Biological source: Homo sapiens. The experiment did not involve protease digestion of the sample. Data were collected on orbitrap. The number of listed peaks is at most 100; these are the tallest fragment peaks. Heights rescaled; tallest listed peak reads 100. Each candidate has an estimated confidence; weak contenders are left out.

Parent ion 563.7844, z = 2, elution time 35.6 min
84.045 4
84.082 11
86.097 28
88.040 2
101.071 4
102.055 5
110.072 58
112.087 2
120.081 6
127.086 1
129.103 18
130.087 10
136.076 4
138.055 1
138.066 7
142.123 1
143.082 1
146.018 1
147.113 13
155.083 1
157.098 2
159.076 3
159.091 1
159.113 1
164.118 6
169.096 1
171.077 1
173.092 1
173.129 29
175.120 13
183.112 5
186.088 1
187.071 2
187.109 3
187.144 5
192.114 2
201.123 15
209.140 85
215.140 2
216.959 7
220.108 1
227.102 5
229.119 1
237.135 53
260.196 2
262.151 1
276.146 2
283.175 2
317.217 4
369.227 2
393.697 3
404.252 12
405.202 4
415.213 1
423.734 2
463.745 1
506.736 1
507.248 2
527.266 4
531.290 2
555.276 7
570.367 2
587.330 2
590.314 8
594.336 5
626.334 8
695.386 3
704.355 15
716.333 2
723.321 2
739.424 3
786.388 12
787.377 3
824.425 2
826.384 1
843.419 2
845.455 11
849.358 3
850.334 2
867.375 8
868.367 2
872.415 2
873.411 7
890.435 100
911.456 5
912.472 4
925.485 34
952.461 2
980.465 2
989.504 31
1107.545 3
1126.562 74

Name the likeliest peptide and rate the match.
HVWNGESGIK
ID confidence: 99%
Not ruled out: none close

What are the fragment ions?
147.113 y1; 260.196 y2; 317.217 y3; 404.252 y4; 590.314 y6; 704.355 y7; 890.435 y8; 989.504 y9; 237.135 b2; 723.321 b6; 867.375 b8; 980.465 b9; 129.103 y1-H2O; 130.087 y1-NH3; 872.415 y8-H2O; 873.411 y8-NH3; 405.202 b3-H2O; 849.358 b8-H2O; 850.334 b8-NH3; 209.140 a2; 952.461 a9; 555.276 precursor-NH3++; 1126.562 precursor; 159.076 int. GE-CO; 187.071 int. GE; 84.045 imm. E-H2O; 84.082 imm. K-NH3; 86.097 imm. L/I; 102.055 imm. E; 110.072 imm. H; 159.091 imm. W

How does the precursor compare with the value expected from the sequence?
The deviation from the calculated m/z of 563.7856 is -2.2 ppm.